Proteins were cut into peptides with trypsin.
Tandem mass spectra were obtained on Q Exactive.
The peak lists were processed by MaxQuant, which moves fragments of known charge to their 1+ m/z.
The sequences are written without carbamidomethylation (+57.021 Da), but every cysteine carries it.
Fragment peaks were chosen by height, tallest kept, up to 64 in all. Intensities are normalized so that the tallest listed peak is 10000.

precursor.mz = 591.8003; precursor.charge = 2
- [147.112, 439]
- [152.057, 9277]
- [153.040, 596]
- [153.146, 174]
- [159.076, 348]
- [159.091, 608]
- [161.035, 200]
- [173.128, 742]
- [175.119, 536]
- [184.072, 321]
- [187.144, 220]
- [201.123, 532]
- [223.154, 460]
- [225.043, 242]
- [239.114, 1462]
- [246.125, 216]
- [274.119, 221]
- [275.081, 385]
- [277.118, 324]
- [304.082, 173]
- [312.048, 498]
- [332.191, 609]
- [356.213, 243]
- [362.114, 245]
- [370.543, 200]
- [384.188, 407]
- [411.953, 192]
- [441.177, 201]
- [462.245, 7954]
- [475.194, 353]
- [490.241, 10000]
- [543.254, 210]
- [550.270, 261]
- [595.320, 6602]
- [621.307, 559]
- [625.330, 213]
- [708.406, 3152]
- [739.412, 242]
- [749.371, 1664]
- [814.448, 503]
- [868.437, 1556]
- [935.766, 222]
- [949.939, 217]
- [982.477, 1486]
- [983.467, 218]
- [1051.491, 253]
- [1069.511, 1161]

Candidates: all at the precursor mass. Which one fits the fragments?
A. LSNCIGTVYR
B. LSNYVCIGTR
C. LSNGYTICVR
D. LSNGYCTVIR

Select A (LSNCIGTVYR).

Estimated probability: 0.99
Marked peaks: 173.128 (a2); 175.119 (y1); 201.123 (b2); 362.114 (int. SNC); 475.194 (b4); 595.320 (y5); 708.406 (y6); 868.437 (y7); 982.477 (y8); 1051.491 (y9-H2O); 1069.511 (y9)